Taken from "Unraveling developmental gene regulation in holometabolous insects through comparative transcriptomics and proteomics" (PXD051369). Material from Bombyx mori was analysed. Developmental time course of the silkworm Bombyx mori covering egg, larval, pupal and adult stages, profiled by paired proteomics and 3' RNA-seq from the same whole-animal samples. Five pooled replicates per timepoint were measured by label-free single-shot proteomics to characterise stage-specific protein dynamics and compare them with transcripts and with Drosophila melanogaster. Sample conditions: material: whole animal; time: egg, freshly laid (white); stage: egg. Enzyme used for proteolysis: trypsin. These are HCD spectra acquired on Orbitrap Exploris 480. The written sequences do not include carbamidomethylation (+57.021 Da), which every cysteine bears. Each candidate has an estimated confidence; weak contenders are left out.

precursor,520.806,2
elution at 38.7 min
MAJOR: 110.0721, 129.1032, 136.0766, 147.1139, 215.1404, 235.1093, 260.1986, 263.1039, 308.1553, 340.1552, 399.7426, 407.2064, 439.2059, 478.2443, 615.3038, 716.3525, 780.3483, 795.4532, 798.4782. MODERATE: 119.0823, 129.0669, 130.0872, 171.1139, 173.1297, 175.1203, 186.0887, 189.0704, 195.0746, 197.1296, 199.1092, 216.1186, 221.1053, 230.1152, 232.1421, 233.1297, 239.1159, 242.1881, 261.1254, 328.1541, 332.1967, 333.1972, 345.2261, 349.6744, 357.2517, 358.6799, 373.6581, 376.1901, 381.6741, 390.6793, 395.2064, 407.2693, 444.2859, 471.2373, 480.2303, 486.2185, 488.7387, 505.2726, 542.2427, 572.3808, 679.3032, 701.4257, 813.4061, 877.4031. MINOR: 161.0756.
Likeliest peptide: EIPEKSPIK - 99%
Mods: none; Molecular formula: C47H81N11O15; Residues whose order the peaks leave open: E1-I2
Fragment matches: 129.1032 [y1-H2O], 130.0872 [y1-NH3], 147.1139 [y1], 215.1404 [a2], 242.1881 [y2-H2O], 260.1986 [y2], 357.2517 [y3], 399.7426 [y7++], 444.2859 [y4], 572.3808 [y5], 701.4257 [y6], 798.4782 [y7]